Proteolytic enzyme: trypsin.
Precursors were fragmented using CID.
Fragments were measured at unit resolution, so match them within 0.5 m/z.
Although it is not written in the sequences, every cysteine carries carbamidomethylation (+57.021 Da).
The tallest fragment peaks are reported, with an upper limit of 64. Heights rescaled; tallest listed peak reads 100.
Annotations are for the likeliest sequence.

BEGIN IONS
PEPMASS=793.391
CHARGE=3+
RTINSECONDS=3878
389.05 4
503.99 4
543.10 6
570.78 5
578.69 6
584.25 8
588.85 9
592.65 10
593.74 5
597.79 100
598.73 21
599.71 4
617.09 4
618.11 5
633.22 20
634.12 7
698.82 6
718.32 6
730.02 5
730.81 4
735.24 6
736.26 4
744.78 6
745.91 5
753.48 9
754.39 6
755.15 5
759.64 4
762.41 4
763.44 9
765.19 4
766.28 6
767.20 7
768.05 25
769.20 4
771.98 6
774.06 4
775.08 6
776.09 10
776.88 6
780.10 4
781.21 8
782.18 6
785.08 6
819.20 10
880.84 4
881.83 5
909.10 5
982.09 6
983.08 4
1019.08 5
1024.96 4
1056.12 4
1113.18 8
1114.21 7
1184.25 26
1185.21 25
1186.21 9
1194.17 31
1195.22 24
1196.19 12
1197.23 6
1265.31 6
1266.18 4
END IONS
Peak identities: 597.79 -> y10++, 1194.17 -> y10, 1184.25 -> b10, 1195.22 -> y10 13C, 633.22 -> y11++, 819.20 -> y7, 592.65 -> b10++, 588.85 -> y10-H2O++ or y10-NH3++, 584.25 -> b10-NH3++ or b10-H2O++, 781.21 -> b6, 1113.18 -> b9, 1114.21 -> b9 13C, 1265.31 -> y11, 982.09 -> y8, 735.24 -> y13++, 909.10 -> b7, 618.11 -> b5, 983.08 -> y8 13C, 780.10 -> b13++, 1266.18 -> y11 13C, 503.99 -> y4, 389.05 -> y3, 617.09 -> y5
Assignment: IKDNFYQGFAPDYTTIDLEK
ID confidence: high
Modifications: none
Chemical formula: C110H160N24O35
Calculated monoisotopic mass: 2377.1478 Da
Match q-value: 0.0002
Precursor neutral mass: 2377.151 Da
Order taken from the database: I1-F5, G8-F9, P11-D12, L18-K20